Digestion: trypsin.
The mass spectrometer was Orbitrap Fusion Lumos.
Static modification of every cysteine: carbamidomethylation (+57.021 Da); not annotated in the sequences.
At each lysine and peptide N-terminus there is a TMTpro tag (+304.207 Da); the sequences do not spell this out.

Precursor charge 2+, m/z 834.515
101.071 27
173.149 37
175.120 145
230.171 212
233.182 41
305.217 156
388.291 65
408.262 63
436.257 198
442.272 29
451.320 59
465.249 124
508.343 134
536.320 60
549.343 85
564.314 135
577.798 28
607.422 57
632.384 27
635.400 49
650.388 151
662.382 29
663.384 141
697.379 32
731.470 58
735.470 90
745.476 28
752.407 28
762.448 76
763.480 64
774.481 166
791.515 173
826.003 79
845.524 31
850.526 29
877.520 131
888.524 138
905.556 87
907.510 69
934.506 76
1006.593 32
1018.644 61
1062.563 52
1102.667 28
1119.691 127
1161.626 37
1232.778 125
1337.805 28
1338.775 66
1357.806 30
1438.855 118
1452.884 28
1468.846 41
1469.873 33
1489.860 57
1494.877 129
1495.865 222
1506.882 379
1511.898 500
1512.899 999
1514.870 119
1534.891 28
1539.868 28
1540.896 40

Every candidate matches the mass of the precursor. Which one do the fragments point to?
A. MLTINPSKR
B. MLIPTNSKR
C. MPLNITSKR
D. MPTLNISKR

A - MLTINPSKR. Tally of matched b and y ions: 12 for A, 7 for B, 4 for C and 4 for D.

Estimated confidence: firm
Fragment annotation: 436.26 -> b1 | 791.52 -> y4 | 774.48 -> y4-NH3 | 305.22 -> cleaved tag | 650.39 -> b3 | 175.12 -> y1 | 888.52 -> y5-NH3 | 877.52 -> b5 | 1119.69 -> y7 | 1232.78 -> y8 | 905.56 -> y5 | 549.34 -> b2 | 826.00 -> prec-NH3++ | 763.48 -> b4 | 408.26 -> a1 | 1018.64 -> y6 | 607.42 -> y2 | 442.27 -> internal LTIN | 745.48 -> b4-H2O | 1102.67 -> y7-NH3 | 632.38 -> b3-H2O
Further peaks fit a co-eluting peptide: CVVVGDGAVGK, 2+, precursor 834.99. Ions: 451.32 -> y1 | 508.34 -> y2 | 564.31 -> b2 | 663.38 -> b3 | 735.47 -> y5 | 934.51 -> b6 | 1006.59 -> y8 | 1062.56 -> b8